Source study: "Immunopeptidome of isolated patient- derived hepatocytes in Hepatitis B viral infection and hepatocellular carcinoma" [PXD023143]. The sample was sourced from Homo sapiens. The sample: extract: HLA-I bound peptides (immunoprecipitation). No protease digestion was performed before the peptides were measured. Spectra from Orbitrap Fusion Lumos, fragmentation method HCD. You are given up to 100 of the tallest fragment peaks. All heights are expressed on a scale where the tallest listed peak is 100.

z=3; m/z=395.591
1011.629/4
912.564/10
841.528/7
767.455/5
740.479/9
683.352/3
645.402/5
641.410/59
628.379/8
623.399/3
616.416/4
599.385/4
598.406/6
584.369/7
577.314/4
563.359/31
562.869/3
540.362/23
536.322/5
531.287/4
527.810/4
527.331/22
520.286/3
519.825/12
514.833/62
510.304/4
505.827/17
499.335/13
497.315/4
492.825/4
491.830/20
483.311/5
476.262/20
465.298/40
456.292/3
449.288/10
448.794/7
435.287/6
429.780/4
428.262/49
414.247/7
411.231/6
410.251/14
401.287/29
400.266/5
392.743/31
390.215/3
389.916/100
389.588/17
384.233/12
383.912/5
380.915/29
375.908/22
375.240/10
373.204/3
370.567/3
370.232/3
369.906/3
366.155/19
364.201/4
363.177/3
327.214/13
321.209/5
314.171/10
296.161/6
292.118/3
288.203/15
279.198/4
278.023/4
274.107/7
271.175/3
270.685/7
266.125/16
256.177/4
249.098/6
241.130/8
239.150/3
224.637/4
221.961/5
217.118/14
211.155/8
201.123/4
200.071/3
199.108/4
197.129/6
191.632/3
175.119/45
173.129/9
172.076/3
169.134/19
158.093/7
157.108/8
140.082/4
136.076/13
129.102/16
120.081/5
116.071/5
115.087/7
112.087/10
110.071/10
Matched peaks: immonium R-NH3 112.087, b2-NH3²⁺ 120.081, y1-H2O 157.108, y1-NH3 158.093, internal TV-CO 173.129, y1 175.119, internal TV 201.123, b2-NH3 239.150, b2 256.177, y4-NH3²⁺ 270.685, y2-NH3 271.175, y4²⁺ 279.198, y2 288.203, y5-NH3²⁺ 321.209, b3 327.214, b7-NH3²⁺ 384.233, precursor-H2O³⁺ 389.588, precursor-NH3³⁺ 389.916, b7²⁺ 392.743, a4 400.266, y3 401.287, b4-H2O 410.251, b4-NH3 411.231, b4 428.262, y7²⁺ 429.780, b8²⁺ 449.288, y8-H2O²⁺ 456.292, y8²⁺ 465.298, b9-NH3²⁺ 497.315, a5 499.335, b9²⁺ 505.827, b5-NH3 510.304, y9²⁺ 514.833, b5 527.331, y4-NH3 540.362, b6 628.379, y5-NH3 641.410, y6-NH3 740.479, b7-NH3 767.455, y7-NH3 841.528, y8-NH3 912.564, y9-NH3 1011.629
Putative peptide: RVATVTRILR 99%
Calculated mass: 1183.7513 Da | Intensity explained: 61% | Backbone bonds with an ion: 9 of 9 | Protein match: Proteasome subunit beta type-10 (PSMB10, P40306) | Residues: 114-123 | Neutral mass: 1183.751 Da